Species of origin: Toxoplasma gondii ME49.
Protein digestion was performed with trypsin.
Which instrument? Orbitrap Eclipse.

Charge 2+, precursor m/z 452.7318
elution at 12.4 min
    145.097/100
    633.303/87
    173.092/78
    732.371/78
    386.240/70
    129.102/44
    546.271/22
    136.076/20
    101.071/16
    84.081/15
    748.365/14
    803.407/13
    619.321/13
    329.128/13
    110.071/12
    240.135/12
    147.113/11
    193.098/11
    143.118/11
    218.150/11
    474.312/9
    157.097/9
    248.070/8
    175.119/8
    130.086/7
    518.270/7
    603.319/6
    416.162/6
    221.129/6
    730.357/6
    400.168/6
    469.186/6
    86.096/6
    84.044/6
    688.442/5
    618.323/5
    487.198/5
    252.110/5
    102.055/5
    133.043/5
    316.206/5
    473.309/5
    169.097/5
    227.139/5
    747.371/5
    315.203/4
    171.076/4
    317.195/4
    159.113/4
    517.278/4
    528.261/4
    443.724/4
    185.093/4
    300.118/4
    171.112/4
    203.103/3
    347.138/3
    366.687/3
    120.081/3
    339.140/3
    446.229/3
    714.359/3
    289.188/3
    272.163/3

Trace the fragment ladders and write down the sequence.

Precursor (2+) at m/z 452.7318: neutral mass 903.449 Da.

y ions in order from the C-terminus, measured from water plus a proton (19.018):
y1 147.113: +128.095 = K
y2 218.150: +71.037 = A
y3 289.188: +71.038 = A
y4 386.240: +97.052 = P
y5 546.271: +160.031 = C(+57.02)
y6 633.303: +87.032 = S
y7 732.371: +99.068 = V
y8 803.407: +71.036 = A
Step from the final y ion to the whole peptide (MH+): 101.05 = T

b series, N-terminal end first, starting from the mass of a proton (1.007):
b2 173.092: +172.085 = tentatively A + T, order unknown
b3 272.163: +99.071 = V

Peptide match TAVSC[+57.0215]PAAK; calc. mass 903.448 Da.

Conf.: 99%
Annotated peaks: 84.08 imm K-NH3, 129.10 y1-H2O, 130.09 y1-NH3, 133.04 imm C(cam), 143.12 AV-CO internal, 145.10 a2, 147.11 y1, 169.10 PA internal, 171.11 AV internal, 173.09 b2, 218.15 y2, 240.14 PAA internal, 248.07 SC[+57.0215] internal, 272.16 b3, 289.19 y3, 329.13 C[+57.0215]PA internal, 347.14 VSC[+57.0215] internal, 366.69 y7(2+), 386.24 y4, 400.17 C[+57.0215]PAA internal, 416.16 SC[+57.0215]PA internal, 443.72 precursor-H2O(2+), 546.27 y5, 633.30 y6, 714.36 y7-H2O, 732.37 y7, 803.41 y8